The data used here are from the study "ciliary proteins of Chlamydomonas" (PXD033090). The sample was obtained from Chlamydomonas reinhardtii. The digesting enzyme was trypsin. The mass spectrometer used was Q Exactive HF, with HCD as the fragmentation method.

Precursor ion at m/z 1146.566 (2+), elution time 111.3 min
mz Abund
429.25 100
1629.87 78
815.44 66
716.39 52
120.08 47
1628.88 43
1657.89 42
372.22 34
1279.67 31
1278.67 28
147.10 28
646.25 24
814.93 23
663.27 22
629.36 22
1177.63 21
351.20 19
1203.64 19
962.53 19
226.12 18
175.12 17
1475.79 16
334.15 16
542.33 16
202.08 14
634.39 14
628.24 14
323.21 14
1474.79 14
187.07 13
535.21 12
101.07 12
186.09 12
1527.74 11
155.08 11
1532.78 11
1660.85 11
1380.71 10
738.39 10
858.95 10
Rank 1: GAFGENSPGPVTSQFVSSIGPQK isolated at M+1
P(correct): 20%
Next best: GAFGENSPGPVTSQ[Deamidated]FVSSIGPQK (10%); GAFGEN[Deamidated]SPGPVTSQFVSSIGPQK (5%); something unlisted (65%)
Annotation for the leading candidate: 101.07 a2, 120.08 imm. F, 155.08 internal PG, 187.07 internal GE, 202.08 internal NS, 226.12 internal PQ, 351.20 internal PGPV, 372.22 y3, 429.25 y4, 542.33 y5, 629.36 y6, 646.25 b7-NH3, 663.27 b7, 716.39 y7, 814.93 y16++, 815.44 y16++ M+1, 962.53 y9, 1177.63 y11, 1278.67 y12, 1474.79 y14, 1475.79 y14 M+1, 1628.88 y16, 1629.87 y16 M+1